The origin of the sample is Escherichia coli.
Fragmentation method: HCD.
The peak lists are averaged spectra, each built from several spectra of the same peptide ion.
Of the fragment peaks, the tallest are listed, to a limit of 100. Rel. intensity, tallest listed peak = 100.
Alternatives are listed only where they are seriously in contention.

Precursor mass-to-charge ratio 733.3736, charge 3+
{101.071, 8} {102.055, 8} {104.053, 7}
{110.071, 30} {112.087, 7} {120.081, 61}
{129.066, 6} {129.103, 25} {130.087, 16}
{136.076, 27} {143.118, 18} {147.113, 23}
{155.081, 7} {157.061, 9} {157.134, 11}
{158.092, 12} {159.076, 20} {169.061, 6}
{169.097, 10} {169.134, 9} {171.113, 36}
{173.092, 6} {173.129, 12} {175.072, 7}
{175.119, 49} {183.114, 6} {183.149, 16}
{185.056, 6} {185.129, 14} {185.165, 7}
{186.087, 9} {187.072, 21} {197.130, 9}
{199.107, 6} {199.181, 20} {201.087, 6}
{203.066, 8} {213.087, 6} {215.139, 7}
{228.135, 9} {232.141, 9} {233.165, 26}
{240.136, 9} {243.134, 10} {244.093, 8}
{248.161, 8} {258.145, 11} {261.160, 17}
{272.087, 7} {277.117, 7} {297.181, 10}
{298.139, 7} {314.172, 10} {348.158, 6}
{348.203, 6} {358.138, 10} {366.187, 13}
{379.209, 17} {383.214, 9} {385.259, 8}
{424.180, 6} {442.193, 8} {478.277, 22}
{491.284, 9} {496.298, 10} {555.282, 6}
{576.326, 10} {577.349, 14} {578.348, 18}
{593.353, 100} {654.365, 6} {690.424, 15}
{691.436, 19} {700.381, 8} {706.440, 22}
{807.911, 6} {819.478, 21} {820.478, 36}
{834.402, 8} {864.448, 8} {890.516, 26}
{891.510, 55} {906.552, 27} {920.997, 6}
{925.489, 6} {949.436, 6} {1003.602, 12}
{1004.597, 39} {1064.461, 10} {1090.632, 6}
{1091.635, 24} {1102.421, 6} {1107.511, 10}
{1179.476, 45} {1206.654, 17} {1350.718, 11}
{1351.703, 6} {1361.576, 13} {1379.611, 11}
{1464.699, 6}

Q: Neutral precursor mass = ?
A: 2197.099 Da; that is (m/z − 1.00728) times 3.

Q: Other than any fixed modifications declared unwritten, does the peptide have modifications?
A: Yes; a sodium ion in place of a proton on D8.

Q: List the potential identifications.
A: DAGNIIIDDDDISLLPLHAR and a sodium ion in place of a proton (+21.982 Da), position not fixed by the fragments 99%

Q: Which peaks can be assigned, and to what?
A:
| m/z | ion |
|---|---|
| 175.119 | y1 |
| 383.214 | y3 |
| 496.298 | y4 |
| 593.353 | y5 |
| 297.181 | y5++ |
| 706.440 | y6 |
| 906.552 | y8 |
| 807.911 | y14++ |
| 864.448 | y15++ |
| 920.997 | y16++ |
| 187.072 | b2 |
| 244.093 | b3 |
| 358.138 | b4 |
| 834.402 | b8 |
| 949.436 | b9 |
| 1064.461 | b10 |
| 1179.476 | b11 |
| 1379.611 | b13 |
| 158.092 | y1-NH3 |
| 366.187 | y3-NH3 |
| 240.136 | y4-NH3++ |
| 576.326 | y5-NH3 |
| 169.061 | b2-H2O |
| 1361.576 | b13-H2O |
| 159.076 | a2 |
| 348.203 | int PLH |
| 110.071 | imm. H |
| 112.087 | imm. R-NH3 |

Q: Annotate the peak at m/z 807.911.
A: m/z 807.911 is labelled y14++, which refers to the last 14 residues (IDDDDISLLPLHAR), charge 2+.

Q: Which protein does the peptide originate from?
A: Lipopolysaccharide export system ATP-binding protein LptB (lptB, P0A9V1), residues 56 to 75.